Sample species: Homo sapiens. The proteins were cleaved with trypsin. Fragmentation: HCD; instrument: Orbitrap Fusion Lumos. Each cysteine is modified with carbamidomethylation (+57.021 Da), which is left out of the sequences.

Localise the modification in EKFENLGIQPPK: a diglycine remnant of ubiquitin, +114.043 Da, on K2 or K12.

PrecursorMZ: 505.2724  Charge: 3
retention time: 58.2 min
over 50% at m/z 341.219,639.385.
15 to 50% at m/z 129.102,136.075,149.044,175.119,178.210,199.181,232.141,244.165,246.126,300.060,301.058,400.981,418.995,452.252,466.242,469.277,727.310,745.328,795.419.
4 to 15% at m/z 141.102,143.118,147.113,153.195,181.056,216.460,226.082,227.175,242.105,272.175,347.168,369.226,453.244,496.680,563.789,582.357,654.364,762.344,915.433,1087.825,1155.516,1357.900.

The modified residue is K2: EK[+114.0429]FENLGIQPPK. The site that agrees with y2 at 244.165, y3 at 341.219 and y6 at 639.385 is K2 and not K12.

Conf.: 99%
Fragment ions:
341.219: y3
639.385: y6
452.252: y4-NH3
244.165: y2
129.102: y1-H2O
469.277: y4
762.344: b5
582.357: y5
147.113: y1